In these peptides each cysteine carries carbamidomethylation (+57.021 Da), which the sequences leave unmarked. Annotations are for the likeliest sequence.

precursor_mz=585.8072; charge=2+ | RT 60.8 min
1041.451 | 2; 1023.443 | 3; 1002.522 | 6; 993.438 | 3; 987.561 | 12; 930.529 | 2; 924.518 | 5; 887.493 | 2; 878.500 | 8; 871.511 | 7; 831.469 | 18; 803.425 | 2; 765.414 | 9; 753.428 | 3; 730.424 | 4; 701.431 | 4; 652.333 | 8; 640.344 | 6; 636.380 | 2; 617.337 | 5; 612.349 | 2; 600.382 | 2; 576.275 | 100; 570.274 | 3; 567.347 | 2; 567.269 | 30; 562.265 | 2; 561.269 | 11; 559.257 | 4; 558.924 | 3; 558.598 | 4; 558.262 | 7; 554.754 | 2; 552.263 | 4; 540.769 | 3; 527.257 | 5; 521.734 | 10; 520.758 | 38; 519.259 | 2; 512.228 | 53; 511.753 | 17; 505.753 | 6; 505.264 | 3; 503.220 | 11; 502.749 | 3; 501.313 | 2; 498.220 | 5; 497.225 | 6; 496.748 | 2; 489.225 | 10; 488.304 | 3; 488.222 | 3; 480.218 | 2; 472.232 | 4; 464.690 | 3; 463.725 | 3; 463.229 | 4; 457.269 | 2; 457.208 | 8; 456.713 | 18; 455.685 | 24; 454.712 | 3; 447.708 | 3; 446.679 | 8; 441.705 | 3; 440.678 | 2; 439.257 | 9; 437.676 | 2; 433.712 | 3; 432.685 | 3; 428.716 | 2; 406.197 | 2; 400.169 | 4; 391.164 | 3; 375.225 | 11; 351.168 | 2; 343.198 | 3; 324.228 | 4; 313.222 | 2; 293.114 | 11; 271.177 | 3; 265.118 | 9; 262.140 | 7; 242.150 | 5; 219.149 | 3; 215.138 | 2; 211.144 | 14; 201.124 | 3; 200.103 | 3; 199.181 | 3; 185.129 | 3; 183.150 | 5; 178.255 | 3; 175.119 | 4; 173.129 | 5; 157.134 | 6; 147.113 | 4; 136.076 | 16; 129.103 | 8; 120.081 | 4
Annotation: immonium F 120.081 | y(1)-H2O 129.103 | immonium Y 136.076 | y(1) 147.113 | a(2) 265.118 | b(2) 293.114 | b(3) 406.197 | y(4) 505.264 | y(5) 652.333 | y(6) 765.414 | y(7) 878.500
Leading candidate: YEIIFEQTK - 90%
Matched intensity: 11% | Cleavages seen: 5 of 8 | Source protein: Glycosyltransferase subfamily 4-like N-terminal domain-containing protein (Moth_0664, Q2RKP9) | Residues whose order the peaks leave open: Y1-E2, E6-T8
Probable co-eluting peptide: ALGVTINLNTR, charge 2, m/z 586.34; its peaks: y(1) 175.119 | b(2) 185.129 | b(3) 242.150 | y(5) 617.337 | y(6) 730.424 | y(7) 831.469 | y(9) 987.561

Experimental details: Source species: Moorella thermoacetica ATCC 39073. Experimental condition: strain: ATCC 39073. The sample was digested using trypsin. The spectra come from Orbitrap Fusion Lumos, and fragmentation was by HCD.